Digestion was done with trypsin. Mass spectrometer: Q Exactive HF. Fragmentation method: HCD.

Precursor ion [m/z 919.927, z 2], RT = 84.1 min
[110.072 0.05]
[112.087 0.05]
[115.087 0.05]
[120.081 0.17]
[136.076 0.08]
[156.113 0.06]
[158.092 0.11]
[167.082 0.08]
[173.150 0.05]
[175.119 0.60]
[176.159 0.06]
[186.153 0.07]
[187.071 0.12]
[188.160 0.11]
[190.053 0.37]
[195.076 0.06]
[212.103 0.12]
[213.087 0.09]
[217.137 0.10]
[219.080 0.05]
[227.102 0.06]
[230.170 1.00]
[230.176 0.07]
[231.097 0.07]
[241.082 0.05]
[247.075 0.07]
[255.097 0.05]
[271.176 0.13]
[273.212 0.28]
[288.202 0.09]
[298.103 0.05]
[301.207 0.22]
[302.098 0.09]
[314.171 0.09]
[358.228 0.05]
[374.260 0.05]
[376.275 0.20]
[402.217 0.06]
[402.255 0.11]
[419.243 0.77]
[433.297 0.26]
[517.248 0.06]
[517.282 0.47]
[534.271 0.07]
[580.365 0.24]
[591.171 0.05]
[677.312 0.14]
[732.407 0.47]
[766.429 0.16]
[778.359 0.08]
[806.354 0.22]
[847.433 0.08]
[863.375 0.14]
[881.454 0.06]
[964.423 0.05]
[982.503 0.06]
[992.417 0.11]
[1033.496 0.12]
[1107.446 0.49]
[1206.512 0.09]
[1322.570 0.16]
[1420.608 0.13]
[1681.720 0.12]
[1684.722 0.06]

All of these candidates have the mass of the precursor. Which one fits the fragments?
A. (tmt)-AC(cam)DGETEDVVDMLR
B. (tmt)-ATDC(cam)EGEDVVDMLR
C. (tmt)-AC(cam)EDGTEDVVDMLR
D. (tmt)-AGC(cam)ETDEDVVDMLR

B.

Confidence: very high, 99%
Assigned peaks: imm(R-NH3) at 112.09, y1-NH3 at 158.09, y1 at 175.12, int. EG at 187.07, int. DM-CO at 219.08, intact tag at 230.17, int. DM at 247.08, y2-NH3 at 271.18, a1 at 273.21, y2 at 288.20, b1 at 301.21, int. GED at 302.10, int. DVV at 314.17, a2 at 374.26, y3-NH3 at 402.22, b2 at 402.26, y3 at 419.24, y9++ at 517.25, b3 at 517.28, y4 at 534.27, b4 at 677.31, y6 at 732.41, a5 at 778.36, b5 at 806.35, y7 at 847.43, b6 at 863.38, a7 at 964.42, b7 at 992.42, y9 at 1033.50, b8 at 1107.45, b9 at 1206.51, y11 at 1322.57, b11 at 1420.61